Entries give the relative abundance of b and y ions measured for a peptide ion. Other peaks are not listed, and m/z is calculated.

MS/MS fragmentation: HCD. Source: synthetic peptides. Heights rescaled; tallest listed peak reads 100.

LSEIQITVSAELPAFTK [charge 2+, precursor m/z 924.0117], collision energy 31
147.113   8 = y1
201.123   14 = b2
248.160   7 = y2
330.166   47 = b3
395.229   10 = y3
443.250   15 = b4
466.266   3 = y4
563.319   100 = y5
571.309   19 = b5
676.403   21 = y6
684.393   7 = b6
785.440   2 = b7
805.445   13 = y7
876.483   16 = y8
963.515   55 = y9
1062.583   25 = y10
1163.631   62 = y11
1276.715   27 = y12
1404.773   17 = y13

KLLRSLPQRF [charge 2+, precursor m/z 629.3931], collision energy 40
166.086   85 = y1
242.186   30 = b2
322.187   30 = y2
355.270   17 = b3
356.247   14 = b6^2+
404.774   25 = b7^2+
450.246   11 = y3
452.262   16 = y7^2+
508.804   23 = y8^2+
511.371   36 = b4
546.854   49 = b9^2+
565.346   10 = y9^2+
598.404   35 = b5
660.383   39 = y5
711.488   84 = b6
747.415   100 = y6
808.540   11 = b7
936.599   54 = b8

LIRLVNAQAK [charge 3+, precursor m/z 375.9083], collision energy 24
147.113   5 = y1
192.142   2 = b3^2+
209.126   1 = y4^2+
218.150   9 = y2
227.175   3 = b2
248.684   4 = b4^2+
266.148   1 = y5^2+
298.218   1 = b5^2+
315.682   1 = y6^2+
346.208   4 = y3
355.240   2 = b6^2+
383.277   10 = b3
390.758   1 = b7^2+
417.246   15 = y4
450.275   60 = y8^2+
496.361   20 = b4
506.817   100 = y9^2+
531.289   35 = y5
595.429   11 = b5
630.357   2 = y6
709.472   5 = b6
743.441   1 = y7
780.509   1 = b7

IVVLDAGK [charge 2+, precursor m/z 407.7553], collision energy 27
147.113   2 = y1
204.134   6 = y2
213.160   28 = b2
252.145   1 = y5^2+
275.171   15 = y3
301.679   1 = y6^2+
312.228   2 = b3
351.213   1 = y7^2+
390.198   14 = y4
425.312   1 = b4
503.282   20 = y5
540.339   1 = b5
602.351   100 = y6
701.419   22 = y7

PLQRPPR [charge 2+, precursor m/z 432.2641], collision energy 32
175.119   85 = y1
211.144   47 = b2
327.196   18 = y5^2+
369.224   100 = y3
383.738   20 = y6^2+
525.326   15 = y4
653.384   17 = y5

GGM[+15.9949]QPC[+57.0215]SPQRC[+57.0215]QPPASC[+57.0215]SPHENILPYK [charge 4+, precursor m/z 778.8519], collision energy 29
147.113   15 = y1
262.086   59 = b3
310.176   7 = y2
390.144   26 = b4
407.229   65 = y3
520.313   7 = y4
538.264   4 = y14^3+
555.801   10 = y9^2+
558.240   4 = b10^2+
570.615   18 = y15^3+
679.332   5 = y11^2+
702.284   9 = b12^2+
722.848   11 = y12^2+
758.367   10 = y13^2+
761.365   16 = y19^3+
793.716   19 = y20^3+
806.893   18 = y14^2+
822.727   11 = y21^3+
855.419   59 = y15^2+
876.070   12 = y22^3+
908.421   100 = y23^3+
919.449   39 = y16^2+
1110.594   10 = y9